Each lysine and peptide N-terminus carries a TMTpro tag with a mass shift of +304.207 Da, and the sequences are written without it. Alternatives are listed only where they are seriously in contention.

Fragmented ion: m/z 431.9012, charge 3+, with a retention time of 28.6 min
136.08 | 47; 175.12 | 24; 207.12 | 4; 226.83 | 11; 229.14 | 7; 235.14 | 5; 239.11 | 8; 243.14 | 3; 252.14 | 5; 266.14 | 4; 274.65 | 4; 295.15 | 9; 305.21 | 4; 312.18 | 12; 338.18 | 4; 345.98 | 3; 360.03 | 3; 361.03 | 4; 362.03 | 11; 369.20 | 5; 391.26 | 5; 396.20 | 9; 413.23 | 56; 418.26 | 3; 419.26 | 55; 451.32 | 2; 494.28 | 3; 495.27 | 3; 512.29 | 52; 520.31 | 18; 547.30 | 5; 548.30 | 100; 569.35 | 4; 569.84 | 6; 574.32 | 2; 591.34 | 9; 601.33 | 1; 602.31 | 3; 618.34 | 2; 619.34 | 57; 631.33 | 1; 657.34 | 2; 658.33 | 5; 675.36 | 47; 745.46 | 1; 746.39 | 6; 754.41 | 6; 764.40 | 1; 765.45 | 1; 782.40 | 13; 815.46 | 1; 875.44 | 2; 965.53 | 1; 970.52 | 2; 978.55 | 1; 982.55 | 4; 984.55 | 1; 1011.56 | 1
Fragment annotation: 175.12 -> y1 +R, 312.18 -> y2 +H, 413.23 -> y3 +T, 207.12 -> y3++, 512.29 -> y4 +V, 675.36 -> y5 +Y, 338.18 -> y5++, 746.39 -> y6 +A, 875.44 -> y7 +E, 419.26 -> b1 +N, 548.30 -> b2 +E, 619.34 -> b3 +A, 782.40 -> b4 +Y, 295.15 -> y2-NH3, 396.20 -> y3-NH3, 494.28 -> y4-H2O, 495.27 -> y4-NH3, 657.34 -> y5-H2O, 658.33 -> y5-NH3, 601.33 -> b3-H2O, 602.31 -> b3-NH3, 764.40 -> b4-H2O, 391.26 -> a1, 520.31 -> a2, 591.34 -> a3, 754.41 -> a4, 239.11 -> internal TH, 136.08 -> imm. Y, 305.21 -> cleaved tag
Shortlist:
1. NEAYVTHR (prob. 99%)
Formula: C50[13C]7H89N15[15N]2O17; Mass error: +1.5 ppm; Measured neutral mass: 1292.682 Da

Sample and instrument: Proteins were subjected to digestion with trypsin. The spectra were recorded on Orbitrap Fusion Lumos.